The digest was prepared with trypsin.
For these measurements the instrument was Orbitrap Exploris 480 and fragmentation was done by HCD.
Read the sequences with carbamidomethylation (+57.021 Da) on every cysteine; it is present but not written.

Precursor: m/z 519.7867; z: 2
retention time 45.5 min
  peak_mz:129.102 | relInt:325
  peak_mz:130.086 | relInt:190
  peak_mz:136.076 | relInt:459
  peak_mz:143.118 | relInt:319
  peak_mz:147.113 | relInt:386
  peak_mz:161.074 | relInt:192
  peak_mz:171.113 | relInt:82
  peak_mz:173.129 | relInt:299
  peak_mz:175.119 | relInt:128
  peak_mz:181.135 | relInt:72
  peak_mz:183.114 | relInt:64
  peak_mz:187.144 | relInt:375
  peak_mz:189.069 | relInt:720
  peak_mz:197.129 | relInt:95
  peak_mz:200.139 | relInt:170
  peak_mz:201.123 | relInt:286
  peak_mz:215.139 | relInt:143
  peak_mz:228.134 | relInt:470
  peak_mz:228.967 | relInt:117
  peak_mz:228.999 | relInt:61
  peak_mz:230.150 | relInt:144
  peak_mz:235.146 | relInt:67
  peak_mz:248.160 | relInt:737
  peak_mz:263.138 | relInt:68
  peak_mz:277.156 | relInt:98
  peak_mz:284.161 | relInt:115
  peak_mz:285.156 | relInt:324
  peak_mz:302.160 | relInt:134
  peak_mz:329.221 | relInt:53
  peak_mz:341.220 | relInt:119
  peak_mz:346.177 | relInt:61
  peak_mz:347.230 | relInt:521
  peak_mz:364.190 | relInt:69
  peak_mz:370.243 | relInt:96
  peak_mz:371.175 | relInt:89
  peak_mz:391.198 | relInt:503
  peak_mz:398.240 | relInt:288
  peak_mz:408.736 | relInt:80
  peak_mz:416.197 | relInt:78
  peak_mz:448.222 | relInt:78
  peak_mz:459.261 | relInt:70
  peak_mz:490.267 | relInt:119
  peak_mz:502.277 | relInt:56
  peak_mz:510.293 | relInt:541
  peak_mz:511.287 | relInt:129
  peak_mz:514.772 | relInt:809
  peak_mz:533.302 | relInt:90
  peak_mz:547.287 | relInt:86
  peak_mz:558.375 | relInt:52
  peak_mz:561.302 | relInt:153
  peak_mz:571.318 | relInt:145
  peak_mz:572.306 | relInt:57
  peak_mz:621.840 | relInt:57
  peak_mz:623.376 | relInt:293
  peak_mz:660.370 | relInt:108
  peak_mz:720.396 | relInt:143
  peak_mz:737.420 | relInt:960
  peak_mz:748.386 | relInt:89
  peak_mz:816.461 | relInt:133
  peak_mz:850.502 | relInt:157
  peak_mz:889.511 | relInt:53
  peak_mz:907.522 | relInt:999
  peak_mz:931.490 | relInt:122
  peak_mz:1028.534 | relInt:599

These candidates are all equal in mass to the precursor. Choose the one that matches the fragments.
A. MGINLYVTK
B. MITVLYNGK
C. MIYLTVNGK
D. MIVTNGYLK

A, namely MGINLYVTK. Matches among the b and y ions: 10 for A, 3 for B, 2 for C and 2 for D.

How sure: almost certain
Fragment annotation:
147.113 → y_1
248.160 → y_2
347.230 → y_3
510.293 → y_4
623.376 → y_5
737.420 → y_6
850.502 → y_7
907.522 → y_8
189.069 → b_2
416.197 → b_4
129.102 → y_1-18
130.086 → y_1-17
230.150 → y_2-18
329.221 → y_3-18
720.396 → y_6-17
889.511 → y_8-18
161.074 → a_2
143.118 → GI-28 internal
171.113 → GI internal
173.129 → VT-28 internal
183.114 → VT-18 internal
200.139 → IN-28 internal
201.123 → VT internal
228.134 → IN internal
235.146 → YV-28 internal
263.138 → YV internal
277.156 → LY internal
285.156 → GIN internal
341.220 → INL internal
346.177 → YVT-18 internal
364.190 → YVT internal
391.198 → NLY internal
398.240 → GINL internal
490.267 → NLYV internal
136.076 → imm(Y)